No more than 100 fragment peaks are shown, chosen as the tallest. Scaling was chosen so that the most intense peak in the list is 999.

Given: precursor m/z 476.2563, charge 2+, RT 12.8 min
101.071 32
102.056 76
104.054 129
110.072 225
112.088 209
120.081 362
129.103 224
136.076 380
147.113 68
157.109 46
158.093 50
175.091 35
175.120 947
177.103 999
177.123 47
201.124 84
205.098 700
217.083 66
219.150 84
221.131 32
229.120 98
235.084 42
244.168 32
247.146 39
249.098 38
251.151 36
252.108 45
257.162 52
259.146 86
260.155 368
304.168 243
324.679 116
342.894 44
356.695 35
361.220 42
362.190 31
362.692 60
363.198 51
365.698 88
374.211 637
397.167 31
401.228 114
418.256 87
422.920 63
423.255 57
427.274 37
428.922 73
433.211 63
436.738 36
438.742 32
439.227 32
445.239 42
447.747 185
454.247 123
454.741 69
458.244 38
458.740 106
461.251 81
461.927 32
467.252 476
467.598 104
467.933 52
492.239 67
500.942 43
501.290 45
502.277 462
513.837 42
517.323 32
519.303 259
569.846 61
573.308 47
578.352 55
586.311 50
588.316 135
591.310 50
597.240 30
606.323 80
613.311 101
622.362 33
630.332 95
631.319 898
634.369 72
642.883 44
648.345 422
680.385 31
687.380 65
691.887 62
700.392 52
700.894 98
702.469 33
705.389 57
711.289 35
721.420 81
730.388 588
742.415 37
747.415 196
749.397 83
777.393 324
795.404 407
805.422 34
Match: GFVETSRR
Certainty: 0.99
Other contenders: none in contention
Modified residues: none; Formula: C40H66N14O13; Precursor error: +4.9 ppm; Source protein: CobQ/CobB/MinD/ParA nucleotide binding domain protein (DEACI_4121, A0A8S0W5M2); Protein's organism: Acididesulfobacillus acetoxydans; Termini: one end was not made by the enzyme
Marked peaks: y1 (175.12); y3 (418.26); y4 (519.30); y4++ (260.16); y5 (648.35); y5++ (324.68); y6 (747.42); y6++ (374.21); y7++ (447.75); b2 (205.10); b3 (304.17); b4 (433.21); b7 (777.39); y1-H2O (157.11); y1-NH3 (158.09); y3-NH3 (401.23); y4-H2O (501.29); y4-NH3 (502.28); y4-H2O++ (251.15); y5-H2O (630.33); y5-NH3 (631.32); y6-NH3 (730.39); y6-NH3++ (365.70); y7-H2O++ (438.74); a2 (177.10); a7 (749.40); precursor-H2O++ (467.25); int(VE-CO) (201.12); int(FV-CO) (219.15); int(VE) (229.12); int(FV) (247.15); imm E (102.06); imm R-NH3 (112.09); imm F (120.08)

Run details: Derived from Acididesulfobacillus acetoxydans. Enzyme: trypsin. The peptide ions were fragmented by HCD; the mass spectrometer was Orbitrap Exploris 480.